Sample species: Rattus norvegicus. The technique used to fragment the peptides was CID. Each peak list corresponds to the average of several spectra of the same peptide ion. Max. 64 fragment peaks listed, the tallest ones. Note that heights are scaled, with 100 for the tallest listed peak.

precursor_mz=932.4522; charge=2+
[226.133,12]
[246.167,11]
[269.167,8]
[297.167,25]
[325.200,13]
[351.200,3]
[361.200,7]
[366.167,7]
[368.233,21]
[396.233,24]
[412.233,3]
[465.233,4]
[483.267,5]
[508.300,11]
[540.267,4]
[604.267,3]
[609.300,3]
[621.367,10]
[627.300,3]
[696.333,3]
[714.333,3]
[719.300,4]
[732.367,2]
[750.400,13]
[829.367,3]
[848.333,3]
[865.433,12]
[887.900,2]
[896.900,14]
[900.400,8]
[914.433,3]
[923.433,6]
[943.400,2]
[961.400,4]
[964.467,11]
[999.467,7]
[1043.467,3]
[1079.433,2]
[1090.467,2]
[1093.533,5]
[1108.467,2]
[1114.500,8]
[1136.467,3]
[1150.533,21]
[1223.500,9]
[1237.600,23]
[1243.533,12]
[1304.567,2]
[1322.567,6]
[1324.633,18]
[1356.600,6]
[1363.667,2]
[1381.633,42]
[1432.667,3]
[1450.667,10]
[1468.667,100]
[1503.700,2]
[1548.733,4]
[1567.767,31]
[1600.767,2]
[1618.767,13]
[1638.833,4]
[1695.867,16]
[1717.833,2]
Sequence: APGAVSGSSGEVDELFDVK (prob. 99%)
Modified residues: none
Elemental formula: C80H126N20O31
Calculated mass: 1862.8898 Da
Intensity explained: 80%
Bond coverage: 18 of 18
Stretches of unproven order: none
Assignments: {"361.20": "y3", "621.37": "y5", "750.40": "y6", "865.43": "y7", "964.47": "y8", "1093.53": "y9", "1150.53": "y10", "1237.60": "y11", "1324.63": "y12", "1381.63": "y13", "1468.67": "y14", "1567.77": "y15", "1638.83": "y16", "1695.87": "y17", "896.90": "y18^2", "297.17": "b4", "396.23": "b5", "483.27": "b6", "540.27": "b7", "627.30": "b8", "714.33": "b9", "900.40": "b11", "999.47": "b12", "1114.50": "b13", "1243.53": "b14", "1356.60": "b15", "1503.70": "b16", "1618.77": "b17", "1717.83": "b18", "732.37": "y6-18", "1363.67": "y13-18", "1450.67": "y14-18", "887.90": "y18-18^2", "465.23": "b6-18", "609.30": "b8-18", "696.33": "b9-18", "1600.77": "b17-18", "368.23": "a5", "923.43": "p-18^2"}